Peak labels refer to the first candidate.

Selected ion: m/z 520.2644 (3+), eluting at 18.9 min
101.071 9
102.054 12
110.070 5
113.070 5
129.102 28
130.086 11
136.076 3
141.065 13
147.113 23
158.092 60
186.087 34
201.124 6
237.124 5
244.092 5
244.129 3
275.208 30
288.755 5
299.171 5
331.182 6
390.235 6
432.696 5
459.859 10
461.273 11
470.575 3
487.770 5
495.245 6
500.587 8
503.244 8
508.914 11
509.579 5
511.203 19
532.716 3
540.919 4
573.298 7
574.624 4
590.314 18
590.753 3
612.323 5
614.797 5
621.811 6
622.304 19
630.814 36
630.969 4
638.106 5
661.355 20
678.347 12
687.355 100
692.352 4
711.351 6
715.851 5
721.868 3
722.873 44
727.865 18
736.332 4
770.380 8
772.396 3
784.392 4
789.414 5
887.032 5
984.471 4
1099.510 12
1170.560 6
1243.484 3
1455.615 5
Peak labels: y1 +K = 147.113; y2 +K = 275.208; y3 +D = 390.235; y4 +A = 461.273; y5 +E = 590.314; y6 +A = 661.355; y6 2+ = 331.182; y7 +Q = 789.414; y9 2+ +AE = 495.245; y10 2+ +R = 573.298; y11 2+ +D = 630.814; y12 2+ +I = 687.355; y13 2+ +A = 722.873; b2 +NA = 186.087; b3 +I = 299.171; b7 = 770.380; y1-H2O = 129.102; y1-NH3 = 130.086; y11-H2O 2+ = 621.811; y11-NH3 2+ = 622.304; y12-H2O 2+ = 678.347; a2 = 158.092; internal DK = 244.129; immonium Q = 101.071; immonium E = 102.054
Proposed peptide: NAIDRAEQAEADKK (50%); or NALDRAEQAEADKK (50%)
Neutral mass: 1557.771 Da

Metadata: Sample species: Homo sapiens. Fragmentation by HCD.